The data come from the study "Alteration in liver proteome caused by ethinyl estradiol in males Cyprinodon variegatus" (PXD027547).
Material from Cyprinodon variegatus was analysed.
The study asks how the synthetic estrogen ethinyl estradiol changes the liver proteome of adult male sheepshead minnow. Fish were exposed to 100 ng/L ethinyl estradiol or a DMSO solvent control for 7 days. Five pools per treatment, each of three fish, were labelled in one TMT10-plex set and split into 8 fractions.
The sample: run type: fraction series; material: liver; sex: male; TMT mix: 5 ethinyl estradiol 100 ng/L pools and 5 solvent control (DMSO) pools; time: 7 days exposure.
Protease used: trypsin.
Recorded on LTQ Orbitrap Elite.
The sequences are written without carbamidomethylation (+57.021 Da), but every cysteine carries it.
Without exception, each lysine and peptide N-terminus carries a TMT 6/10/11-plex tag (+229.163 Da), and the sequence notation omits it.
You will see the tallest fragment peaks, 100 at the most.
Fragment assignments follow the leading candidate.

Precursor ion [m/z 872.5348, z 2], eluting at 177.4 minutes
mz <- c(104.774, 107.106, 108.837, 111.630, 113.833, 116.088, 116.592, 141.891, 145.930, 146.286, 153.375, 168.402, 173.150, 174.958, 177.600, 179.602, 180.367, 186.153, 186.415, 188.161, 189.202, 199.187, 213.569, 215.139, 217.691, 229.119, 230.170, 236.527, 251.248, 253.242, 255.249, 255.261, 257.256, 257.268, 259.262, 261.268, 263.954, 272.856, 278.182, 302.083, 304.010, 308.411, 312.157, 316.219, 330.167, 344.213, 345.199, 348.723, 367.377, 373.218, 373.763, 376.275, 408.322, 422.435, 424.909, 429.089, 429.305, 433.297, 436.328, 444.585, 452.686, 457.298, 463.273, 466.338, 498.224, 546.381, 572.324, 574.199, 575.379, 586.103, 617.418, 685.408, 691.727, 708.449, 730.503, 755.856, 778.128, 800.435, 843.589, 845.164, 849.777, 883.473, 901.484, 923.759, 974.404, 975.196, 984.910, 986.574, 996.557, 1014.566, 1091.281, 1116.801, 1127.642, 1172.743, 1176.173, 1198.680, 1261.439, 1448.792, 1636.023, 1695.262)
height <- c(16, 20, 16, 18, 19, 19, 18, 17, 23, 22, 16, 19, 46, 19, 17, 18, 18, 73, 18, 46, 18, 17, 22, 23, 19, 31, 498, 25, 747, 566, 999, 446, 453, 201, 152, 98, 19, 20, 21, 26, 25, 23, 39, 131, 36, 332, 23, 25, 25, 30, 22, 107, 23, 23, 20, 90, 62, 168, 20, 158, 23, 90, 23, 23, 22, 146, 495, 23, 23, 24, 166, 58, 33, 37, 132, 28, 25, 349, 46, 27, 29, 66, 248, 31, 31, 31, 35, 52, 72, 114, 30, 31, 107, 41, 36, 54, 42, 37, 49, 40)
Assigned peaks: 230.170 whole tag | 312.157 int(IDT-18) | 316.219 a1 | 330.167 int(IDT) | 344.213 b1 | 376.275 y1 | 429.305 a2 | 433.297 y2 | 457.298 b2 | 546.381 y3 | 572.324 b3 | 617.418 y4 | 685.408 b4 | 730.503 y5 | 800.435 b5 | 843.589 y6 | 883.473 b6-18 | 901.484 b6 | 986.574 a7 | 996.557 b7-18 | 1014.566 b7 | 1127.642 b8 | 1172.743 y9 | 1198.680 b9
Likeliest peptide: NLDIDTILALGK, 0.99
Modifications: only the fixed ones | Elemental formula: C73[13C]8H140N16[15N]2O23 | Calculated monoisotopic mass: 1743.0548 Da | Share of listed intensity explained: 39% | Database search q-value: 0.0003 | Protein match: Liver carboxylesterase 2-like (A0A3Q2CHP4) | Species: Cyprinodon variegatus | Neutral mass: 1743.055 Da | Order not fixed by the main ion series: none